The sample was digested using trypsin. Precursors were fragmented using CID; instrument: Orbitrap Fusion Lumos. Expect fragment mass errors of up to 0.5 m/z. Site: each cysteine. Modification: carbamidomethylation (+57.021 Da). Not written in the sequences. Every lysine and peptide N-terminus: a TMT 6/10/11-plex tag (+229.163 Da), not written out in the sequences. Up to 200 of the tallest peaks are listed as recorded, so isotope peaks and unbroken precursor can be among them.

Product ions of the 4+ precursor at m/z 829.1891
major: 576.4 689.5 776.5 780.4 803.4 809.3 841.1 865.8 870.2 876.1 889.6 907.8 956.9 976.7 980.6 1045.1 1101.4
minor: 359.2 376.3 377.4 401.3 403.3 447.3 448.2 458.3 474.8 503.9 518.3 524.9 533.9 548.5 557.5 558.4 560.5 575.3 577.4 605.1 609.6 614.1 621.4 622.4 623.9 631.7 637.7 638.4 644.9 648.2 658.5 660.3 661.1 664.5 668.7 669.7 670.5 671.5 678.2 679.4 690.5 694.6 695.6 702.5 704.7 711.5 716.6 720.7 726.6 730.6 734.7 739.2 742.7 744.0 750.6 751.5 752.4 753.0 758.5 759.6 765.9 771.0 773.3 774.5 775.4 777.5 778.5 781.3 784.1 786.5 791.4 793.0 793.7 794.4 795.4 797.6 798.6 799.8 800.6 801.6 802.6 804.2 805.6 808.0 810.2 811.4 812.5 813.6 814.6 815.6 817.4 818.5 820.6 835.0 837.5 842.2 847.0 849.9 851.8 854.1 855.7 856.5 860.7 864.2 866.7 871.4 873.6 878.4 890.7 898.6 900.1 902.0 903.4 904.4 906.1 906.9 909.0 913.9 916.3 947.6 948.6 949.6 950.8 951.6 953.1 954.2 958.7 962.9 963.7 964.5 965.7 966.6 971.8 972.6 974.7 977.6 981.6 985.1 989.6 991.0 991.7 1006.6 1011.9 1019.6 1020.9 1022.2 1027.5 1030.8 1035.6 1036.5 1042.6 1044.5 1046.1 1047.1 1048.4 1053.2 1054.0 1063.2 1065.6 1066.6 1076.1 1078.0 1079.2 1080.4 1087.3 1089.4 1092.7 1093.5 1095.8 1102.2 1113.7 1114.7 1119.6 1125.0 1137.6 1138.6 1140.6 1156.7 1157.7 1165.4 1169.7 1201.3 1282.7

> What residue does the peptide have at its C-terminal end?
K, lysine.

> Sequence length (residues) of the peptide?
It contains 25 residues.

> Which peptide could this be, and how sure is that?
LDYESQTAHDNLLTEQIHSLSIEAK
Conf.: very high, 99%

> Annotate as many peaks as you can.
y1+ 376.3, y1+ M+1 377.4, y2+ 447.3, y2+ M+1 448.2, b2+ 458.3, y8++ 557.5, y3+ 576.4, y3+ M+1 577.4, b3+ 621.4, y4+ 689.5, y4+ M+1 690.5, b10++ 695.6, y17+++ 726.6, b4+ or y18+++ 750.6, b11++ 752.4, y5+ 776.5, y5+ M+1 777.5, b18+++ 780.4, y12++ 793.0, b12++ or b19+++ 809.3, b5+ 837.5, b13++ 865.8, b21+++ 876.1, y6+ 889.6, y6+ M+1 890.7, y22+++ 898.6, y23+++ 953.1, b23+++ 956.9, y7+ 976.7, y7+ M+1 977.6, b15++ 980.6, y16++ 1020.9, b16++ 1044.5, b7+ 1066.6, y17++ 1089.4, b17++ 1101.4, y8+ 1113.7, y8+ M+1 1114.7, b8+ 1137.6, b8+ M+1 1138.6

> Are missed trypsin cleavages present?
No missed sites.

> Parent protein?
Golgin subfamily B member 1 (GOLGB1, Q14789), residues 782 to 806.

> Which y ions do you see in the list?
y1, y2, y3, y4, y5, y6, y7, y8, y12, y16, y17, y22 and y23.

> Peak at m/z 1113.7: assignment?
The peak at m/z 1113.7 belongs to y8+, i.e. the last 8 residues (HSLSIEAK), charge 1+.